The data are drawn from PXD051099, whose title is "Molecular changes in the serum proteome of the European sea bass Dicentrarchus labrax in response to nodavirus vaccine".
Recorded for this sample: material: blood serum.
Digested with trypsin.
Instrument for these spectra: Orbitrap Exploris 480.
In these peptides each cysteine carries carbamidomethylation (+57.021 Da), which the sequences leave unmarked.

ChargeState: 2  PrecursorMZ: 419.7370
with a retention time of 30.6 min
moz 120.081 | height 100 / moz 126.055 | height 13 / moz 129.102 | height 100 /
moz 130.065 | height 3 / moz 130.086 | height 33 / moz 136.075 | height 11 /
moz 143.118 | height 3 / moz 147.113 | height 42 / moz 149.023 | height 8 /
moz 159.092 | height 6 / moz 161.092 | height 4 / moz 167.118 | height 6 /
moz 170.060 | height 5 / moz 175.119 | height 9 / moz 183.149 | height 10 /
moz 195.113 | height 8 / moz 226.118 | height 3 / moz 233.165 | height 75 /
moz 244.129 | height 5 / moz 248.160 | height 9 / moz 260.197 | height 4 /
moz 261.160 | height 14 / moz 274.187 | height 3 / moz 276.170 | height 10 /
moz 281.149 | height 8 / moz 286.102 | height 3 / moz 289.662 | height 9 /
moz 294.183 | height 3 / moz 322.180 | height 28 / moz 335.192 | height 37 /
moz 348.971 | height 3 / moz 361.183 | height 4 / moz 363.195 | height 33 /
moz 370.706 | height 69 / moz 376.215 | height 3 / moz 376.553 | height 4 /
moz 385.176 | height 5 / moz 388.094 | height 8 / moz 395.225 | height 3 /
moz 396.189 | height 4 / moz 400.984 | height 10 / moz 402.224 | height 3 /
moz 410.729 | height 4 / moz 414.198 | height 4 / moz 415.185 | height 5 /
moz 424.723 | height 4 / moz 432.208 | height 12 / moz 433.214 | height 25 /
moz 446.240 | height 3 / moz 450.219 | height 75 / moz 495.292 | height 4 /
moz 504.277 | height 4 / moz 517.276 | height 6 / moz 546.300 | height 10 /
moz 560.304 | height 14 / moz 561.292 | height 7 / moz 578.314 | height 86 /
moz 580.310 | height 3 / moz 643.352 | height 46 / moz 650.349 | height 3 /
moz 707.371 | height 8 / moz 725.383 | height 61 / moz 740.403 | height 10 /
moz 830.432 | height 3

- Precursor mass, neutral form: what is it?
  Using (m/z − 1.00728) × 2, the mass is 837.459 Da.

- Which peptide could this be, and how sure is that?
  LFKDSTK [0.99]

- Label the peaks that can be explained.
  - y1-H2O, 129.102
- Imm-F, 120.081
- y5, 578.314
- a2, 233.165
- y4, 450.219
- y6, 725.383
- y1, 147.113
- y3, 335.192
- y1-NH3, 130.086
- y6^2, 363.195
- y5-H2O, 560.304
- b2, 261.160
- y4-H2O, 432.208
- FK internal, 276.170
- y5^2, 289.662
- y2, 248.160
- y6-H2O, 707.371
- y5-NH3^2, 281.149
- y5-NH3, 561.292
- b4-NH3^2, 244.129
- parent-H2O^2, 410.729
- b4, 504.277

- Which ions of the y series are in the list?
  y1, y2, y3, y4, y5 and y6.

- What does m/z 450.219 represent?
  At m/z 450.219: y4, corresponding to the last 4 residues (DSTK), charge 1+.

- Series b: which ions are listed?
  b2 and b4.